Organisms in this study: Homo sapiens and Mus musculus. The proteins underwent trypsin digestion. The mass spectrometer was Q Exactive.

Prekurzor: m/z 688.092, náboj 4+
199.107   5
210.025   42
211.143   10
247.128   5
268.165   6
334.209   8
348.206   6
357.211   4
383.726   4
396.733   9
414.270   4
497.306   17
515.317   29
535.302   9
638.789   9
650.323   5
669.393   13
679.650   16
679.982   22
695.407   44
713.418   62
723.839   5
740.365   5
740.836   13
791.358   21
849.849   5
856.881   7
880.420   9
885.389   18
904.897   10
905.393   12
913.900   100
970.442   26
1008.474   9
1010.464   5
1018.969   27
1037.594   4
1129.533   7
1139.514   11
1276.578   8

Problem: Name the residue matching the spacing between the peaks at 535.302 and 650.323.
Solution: The interval measures 115.021 and matches aspartate (D), residue mass 115.027.

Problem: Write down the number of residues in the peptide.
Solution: A total of 25 residues.

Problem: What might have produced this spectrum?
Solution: KLTATPTPLGGMTGFHMQTEDRTMK (confidence 0.99)

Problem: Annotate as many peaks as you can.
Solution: 535.30 = y4, 650.32 = y5 +D, 880.42 = y7 +TE, 1008.47 = y8 +Q, 1139.51 = y9 +M, 1276.58 = y10 +H, 638.79 = y10^2, 740.84 = y12^2 +GF, 791.36 = y13^2 +T, 856.88 = y14^2 +M, 885.39 = y15^2 +G, 913.90 = y16^2 +G, 970.44 = y17^2 +L, 1018.97 = y18^2 +P, 679.65 = y18^3, 414.27 = b4, 515.32 = b5 +T, 713.42 = b7 +PT, 357.21 = b7^2, 1037.59 = b11, 904.90 = y16-H2O^2, 905.39 = y16-NH3^2, 1010.46 = y18-NH3^2, 497.31 = b5-H2O, 695.41 = b7-H2O, 348.21 = b7-H2O^2, 396.73 = b8-H2O^2, 199.11 = internal TP, 211.14 = internal PL, 268.17 = internal PLG, 679.98 = y18^3 iso1

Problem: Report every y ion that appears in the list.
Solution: y4, y5, y7, y8, y9, y10, y12, y13, y14, y15, y16, y17 and y18.

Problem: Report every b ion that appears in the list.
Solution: b4, b5, b7 and b11.

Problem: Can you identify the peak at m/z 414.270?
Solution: At m/z 414.270 the ion is b4, which denotes the first 4 residues (KLTA), charge 1+.